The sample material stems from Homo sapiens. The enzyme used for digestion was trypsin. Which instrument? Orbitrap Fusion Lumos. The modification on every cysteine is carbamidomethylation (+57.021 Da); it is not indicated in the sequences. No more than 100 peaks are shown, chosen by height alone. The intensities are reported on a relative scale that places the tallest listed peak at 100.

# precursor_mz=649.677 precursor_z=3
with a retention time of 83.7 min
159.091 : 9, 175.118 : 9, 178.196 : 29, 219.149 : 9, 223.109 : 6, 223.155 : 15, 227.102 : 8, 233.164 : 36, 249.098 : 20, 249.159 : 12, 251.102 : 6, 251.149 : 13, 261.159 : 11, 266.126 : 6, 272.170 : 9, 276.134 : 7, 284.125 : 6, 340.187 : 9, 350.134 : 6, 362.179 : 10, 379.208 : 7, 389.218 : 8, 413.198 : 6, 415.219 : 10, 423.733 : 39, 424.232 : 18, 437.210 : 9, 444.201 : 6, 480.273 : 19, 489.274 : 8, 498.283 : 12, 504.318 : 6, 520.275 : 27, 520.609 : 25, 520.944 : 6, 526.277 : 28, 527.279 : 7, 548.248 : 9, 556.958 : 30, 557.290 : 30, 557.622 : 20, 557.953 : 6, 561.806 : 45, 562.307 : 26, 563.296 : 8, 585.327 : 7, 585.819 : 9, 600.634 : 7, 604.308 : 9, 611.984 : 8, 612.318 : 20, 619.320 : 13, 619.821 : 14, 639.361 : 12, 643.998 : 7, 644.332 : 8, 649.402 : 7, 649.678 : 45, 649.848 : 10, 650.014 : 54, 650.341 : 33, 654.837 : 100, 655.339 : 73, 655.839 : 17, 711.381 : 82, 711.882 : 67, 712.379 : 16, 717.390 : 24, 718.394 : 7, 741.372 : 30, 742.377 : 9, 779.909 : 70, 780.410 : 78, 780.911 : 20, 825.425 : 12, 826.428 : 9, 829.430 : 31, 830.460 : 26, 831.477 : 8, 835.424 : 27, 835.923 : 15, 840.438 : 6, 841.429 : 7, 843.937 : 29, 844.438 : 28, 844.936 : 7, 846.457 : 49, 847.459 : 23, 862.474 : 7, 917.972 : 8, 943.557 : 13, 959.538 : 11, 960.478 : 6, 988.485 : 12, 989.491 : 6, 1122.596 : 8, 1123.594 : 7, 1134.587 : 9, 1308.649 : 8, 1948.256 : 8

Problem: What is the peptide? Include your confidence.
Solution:
1) LFQHIADYLPSYARPR | 0.99

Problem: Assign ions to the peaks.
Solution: 175.118 (y1) | 223.109 (int(SY-CO)) | 223.155 (int(HI-CO)) | 233.164 (a2) | 251.102 (int(SY)) | 251.149 (int(HI)) | 261.159 (b2) | 266.126 (int(QH)) | 272.170 (y2) | 276.134 (int(FQ)) | 350.134 (int(ADY)) | 379.208 (int(QHI)) | 389.218 (b3) | 415.219 (y7-NH3++) | 423.733 (y7++) | 424.232 (y7++ isotope) | 437.210 (int(HIAD)) | 480.273 (y8++) | 498.283 (a4) | 520.275 (y13+++) | 520.609 (y13+++ isotope) | 520.944 (y13+++ 2nd isotope) | 526.277 (b4) | 527.279 (b4 isotope) | 561.806 (y9++) | 562.307 (y9++ isotope) | 611.984 (y15+++) | 619.320 (y10++) | 619.821 (y10++ isotope) | 639.361 (b5) | 643.998 (precursor-NH3+++) | 644.332 (precursor-NH3+++ isotope) | 649.678 (precursor+++) | 650.014 (precursor+++ isotope) | 654.837 (y11++) | 655.339 (y11++ isotope) | 655.839 (y11++ 2nd isotope) | 711.381 (y12++) | 711.882 (y12++ isotope) | 712.379 (y12++ 2nd isotope) | 779.909 (y13++) | 780.410 (y13++ isotope) | 780.911 (y13++ 2nd isotope) | 825.425 (b7) | 826.428 (b7 isotope) | 829.430 (y7-NH3) | 835.424 (y14-NH3++) | 835.923 (y14-NH3++ isotope) | 843.937 (y14++) | 844.438 (y14++ isotope) | 844.936 (y14++ 2nd isotope) | 846.457 (y7) | 847.459 (y7 isotope) | 959.538 (y8) | 988.485 (b8) | 989.491 (b8 isotope) | 1122.596 (y9)
Another precursor seems to contribute: AGPELLLDSNIR/2 at m/z 649.36, with 489.274 (y4) | 604.308 (y5) | 717.390 (y6) | 943.557 (y8) | 1123.594 (b11)